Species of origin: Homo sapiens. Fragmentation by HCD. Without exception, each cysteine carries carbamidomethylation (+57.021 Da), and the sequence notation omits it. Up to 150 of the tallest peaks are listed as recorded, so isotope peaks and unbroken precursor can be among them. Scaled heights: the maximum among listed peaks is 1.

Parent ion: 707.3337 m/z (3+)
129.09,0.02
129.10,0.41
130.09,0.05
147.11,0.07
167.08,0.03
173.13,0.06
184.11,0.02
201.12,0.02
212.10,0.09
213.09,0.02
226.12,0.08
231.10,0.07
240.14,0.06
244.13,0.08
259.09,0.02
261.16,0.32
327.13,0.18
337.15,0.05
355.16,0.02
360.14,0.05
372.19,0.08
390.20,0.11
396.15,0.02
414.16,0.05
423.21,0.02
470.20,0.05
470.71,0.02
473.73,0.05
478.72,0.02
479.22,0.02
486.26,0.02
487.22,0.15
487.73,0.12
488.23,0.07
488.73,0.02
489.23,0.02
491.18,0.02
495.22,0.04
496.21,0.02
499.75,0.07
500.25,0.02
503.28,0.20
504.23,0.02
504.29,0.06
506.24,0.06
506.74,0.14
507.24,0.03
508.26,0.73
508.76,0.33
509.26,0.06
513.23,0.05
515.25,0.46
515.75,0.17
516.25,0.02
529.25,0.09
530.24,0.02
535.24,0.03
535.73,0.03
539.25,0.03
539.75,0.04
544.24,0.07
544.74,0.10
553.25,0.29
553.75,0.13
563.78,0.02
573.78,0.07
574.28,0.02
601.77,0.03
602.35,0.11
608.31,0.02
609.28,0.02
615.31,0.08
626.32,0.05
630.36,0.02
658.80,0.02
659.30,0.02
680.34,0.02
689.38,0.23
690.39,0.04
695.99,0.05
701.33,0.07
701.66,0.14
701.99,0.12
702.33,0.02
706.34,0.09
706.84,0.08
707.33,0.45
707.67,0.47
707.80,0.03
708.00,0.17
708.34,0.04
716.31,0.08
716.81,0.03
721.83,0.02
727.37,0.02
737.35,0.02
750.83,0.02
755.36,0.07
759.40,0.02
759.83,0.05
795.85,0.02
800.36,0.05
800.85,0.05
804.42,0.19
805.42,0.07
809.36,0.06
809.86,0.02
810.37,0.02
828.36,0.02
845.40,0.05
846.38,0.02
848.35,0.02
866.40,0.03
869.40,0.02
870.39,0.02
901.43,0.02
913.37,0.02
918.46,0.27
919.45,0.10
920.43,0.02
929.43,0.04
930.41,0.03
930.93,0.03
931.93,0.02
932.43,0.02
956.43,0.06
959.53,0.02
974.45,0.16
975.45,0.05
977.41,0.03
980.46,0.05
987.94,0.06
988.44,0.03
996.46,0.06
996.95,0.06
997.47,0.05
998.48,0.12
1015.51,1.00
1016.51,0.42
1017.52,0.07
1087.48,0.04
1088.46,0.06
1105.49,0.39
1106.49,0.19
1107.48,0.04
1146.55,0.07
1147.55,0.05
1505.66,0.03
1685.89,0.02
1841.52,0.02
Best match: KENDKTEEMPNDSVLENK
Assignment confidence: 99%
Modified residues: none
Error: +2.5 ppm
Intensity explained: 79%
Source protein: Nuclear autoantigenic sperm protein (NASP, P49321)
Fragment assignments: [(147.11, "y1"), (261.16, "y2"), (390.20, "y3"), (503.28, "y4"), (602.35, "y5"), (689.38, "y6"), (804.42, "y7"), (918.46, "y8"), (1015.51, "y9"), (508.26, "y9 2+"), (1146.55, "y10"), (573.78, "y10 2+"), (996.46, "y17 2+"), (372.19, "b3"), (487.22, "b4"), (615.31, "b5"), (845.40, "b7"), (423.21, "b7 2+"), (974.45, "b8"), (487.73, "b8 2+"), (1105.49, "b9"), (553.25, "b9 2+"), (601.77, "b10 2+"), (658.80, "b11 2+"), (716.31, "b12 2+"), (759.83, "b13 2+"), (809.36, "b14 2+"), (129.10, "y1-H2O"), (130.09, "y1-NH3"), (244.13, "y2-NH3"), (901.43, "y8-NH3"), (998.48, "y9-NH3"), (499.75, "y9-NH3 2+"), (987.94, "y17-NH3 2+"), (240.14, "b2-H2O"), (355.16, "b3-NH3"), (956.43, "b8-H2O"), (478.72, "b8-H2O 2+"), (1087.48, "b9-H2O"), (1088.46, "b9-NH3"), (544.24, "b9-H2O 2+"), (544.74, "b9-NH3 2+"), (800.36, "b14-H2O 2+"), (701.33, "precursor-H2O 3+"), (701.66, "precursor-NH3 3+"), (707.33, "precursor 3+"), (184.11, "int. PN-CO"), (212.10, "int. PN"), (213.09, "int. TE-H2O"), (231.10, "int. TE"), (259.09, "int. EE"), (327.13, "int. PND"), (360.14, "int. TEE"), (414.16, "int. PNDS"), (491.18, "int. TEEM"), (513.23, "int. PNDSV"), (626.32, "int. PNDSVL"), (479.22, "b8-H2O 2+ M+1"), (488.23, "b8 2+ M+1"), (488.73, "b8 2+ M+2"), (489.23, "b8 2+ M+3"), (500.25, "y9-NH3 2+ M+1"), (504.29, "y4 M+1"), (508.76, "y9 2+ M+1"), (509.26, "y9 2+ M+2"), (553.75, "b9 2+ M+1"), (574.28, "y10 2+ M+1"), (659.30, "b11 2+ M+1"), (690.39, "y6 M+1"), (701.99, "precursor-NH3 3+ M+1"), (702.33, "precursor-NH3 3+ M+2"), (707.67, "precursor 3+ M+1"), (708.00, "precursor 3+ M+2"), (708.34, "precursor 3+ M+3"), (716.81, "b12 2+ M+1"), (800.85, "b14-H2O 2+ M+1"), (805.42, "y7 M+1"), (809.86, "b14 2+ M+1"), (919.45, "y8 M+1"), (975.45, "b8 M+1"), (988.44, "y17-NH3 2+ M+1"), (996.95, "y17 2+ M+1"), (1016.51, "y9 M+1"), (1017.52, "y9 M+2"), (1106.49, "b9 M+1"), (1147.55, "y10 M+1")]